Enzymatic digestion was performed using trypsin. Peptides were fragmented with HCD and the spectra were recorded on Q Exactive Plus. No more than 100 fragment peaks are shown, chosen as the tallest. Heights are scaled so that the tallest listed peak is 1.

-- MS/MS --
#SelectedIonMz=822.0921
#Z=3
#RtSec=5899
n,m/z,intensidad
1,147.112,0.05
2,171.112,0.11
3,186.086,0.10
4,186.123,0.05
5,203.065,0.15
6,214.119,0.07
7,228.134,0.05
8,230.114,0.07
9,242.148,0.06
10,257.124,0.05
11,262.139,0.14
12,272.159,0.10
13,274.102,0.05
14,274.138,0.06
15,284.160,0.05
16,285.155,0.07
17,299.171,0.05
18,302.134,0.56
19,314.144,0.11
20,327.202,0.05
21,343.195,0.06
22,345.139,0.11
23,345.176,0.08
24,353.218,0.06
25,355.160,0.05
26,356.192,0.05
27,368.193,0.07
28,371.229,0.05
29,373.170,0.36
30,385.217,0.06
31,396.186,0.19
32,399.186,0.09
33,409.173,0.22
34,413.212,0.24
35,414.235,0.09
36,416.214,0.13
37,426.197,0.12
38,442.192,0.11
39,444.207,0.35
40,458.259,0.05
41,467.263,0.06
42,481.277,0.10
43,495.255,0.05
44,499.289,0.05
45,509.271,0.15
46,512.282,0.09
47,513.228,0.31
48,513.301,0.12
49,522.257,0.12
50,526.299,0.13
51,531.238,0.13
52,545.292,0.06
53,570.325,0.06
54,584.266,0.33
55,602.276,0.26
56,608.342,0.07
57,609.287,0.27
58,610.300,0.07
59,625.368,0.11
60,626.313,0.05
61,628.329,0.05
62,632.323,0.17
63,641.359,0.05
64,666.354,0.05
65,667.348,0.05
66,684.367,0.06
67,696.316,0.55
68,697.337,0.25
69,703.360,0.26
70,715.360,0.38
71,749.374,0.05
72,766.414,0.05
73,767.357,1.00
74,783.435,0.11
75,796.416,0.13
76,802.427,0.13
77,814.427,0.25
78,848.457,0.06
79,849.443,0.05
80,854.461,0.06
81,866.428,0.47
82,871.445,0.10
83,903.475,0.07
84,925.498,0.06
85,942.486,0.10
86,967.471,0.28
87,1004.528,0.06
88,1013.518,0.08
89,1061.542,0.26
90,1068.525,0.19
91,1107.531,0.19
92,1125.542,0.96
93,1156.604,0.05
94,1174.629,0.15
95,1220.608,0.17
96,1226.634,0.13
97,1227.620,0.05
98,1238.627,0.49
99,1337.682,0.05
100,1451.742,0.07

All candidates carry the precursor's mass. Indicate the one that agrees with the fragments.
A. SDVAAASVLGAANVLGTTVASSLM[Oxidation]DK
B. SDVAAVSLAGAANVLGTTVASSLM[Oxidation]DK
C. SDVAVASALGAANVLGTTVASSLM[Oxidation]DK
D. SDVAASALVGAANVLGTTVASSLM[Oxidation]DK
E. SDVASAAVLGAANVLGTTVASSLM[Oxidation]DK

D, SDVAASALVGAANVLGTTVASSLM[Oxidation]DK. Matched b and y ion counts: 24 for A, 23 for B, 22 for C, 26 for D and 24 for E.

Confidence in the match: 99%
Interpreted peaks: 147.112 -> y(1) | 262.139 -> y(2) | 409.173 -> y(3) | 522.257 -> y(4) | 609.287 -> y(5) | 696.316 -> y(6) | 767.357 -> y(7) | 866.428 -> y(8) | 967.471 -> y(9) | 1068.525 -> y(10) | 1125.542 -> y(11) | 1238.627 -> y(12) | 1337.682 -> y(13) | 1451.742 -> y(14) | 203.065 -> b(2) | 302.134 -> b(3) | 373.170 -> b(4) | 444.207 -> b(5) | 531.238 -> b(6) | 602.276 -> b(7) | 715.360 -> b(8) | 814.427 -> b(9) | 871.445 -> b(10) | 942.486 -> b(11) | 1013.518 -> b(12) | 1226.634 -> b(14) | 458.259 -> y(4)-CH4SO | 545.292 -> y(5)-CH4SO | 632.323 -> y(6)-CH4SO | 703.360 -> y(7)-CH4SO | 802.427 -> y(8)-CH4SO | 903.475 -> y(9)-CH4SO | 1004.528 -> y(10)-CH4SO | 1061.542 -> y(11)-CH4SO | 1107.531 -> y(11)-H2O | 1174.629 -> y(12)-CH4SO | 1220.608 -> y(12)-H2O | 355.160 -> b(4)-H2O | 426.197 -> b(5)-H2O | 513.228 -> b(6)-H2O | 584.266 -> b(7)-H2O | 796.416 -> b(9)-H2O | 274.138 -> a(3) | 345.176 -> a(4) | 416.214 -> a(5) | 171.112 -> int(VA) | 186.086 -> int(AN) | 186.123 -> int(NV-CO) | 214.119 -> int(NV) | 228.134 -> int(VGA) | 230.114 -> int(AAS) | 242.148 -> int(VAA) | 257.124 -> int(AAN) | 272.159 -> int(SAL) | 285.155 -> int(ANV) | 299.171 -> int(VGAA) | 314.144 -> int(GAAN) | 327.202 -> int(NVL) | 343.195 -> int(ASAL) | 356.192 -> int(AANV) | 371.229 -> int(SALV)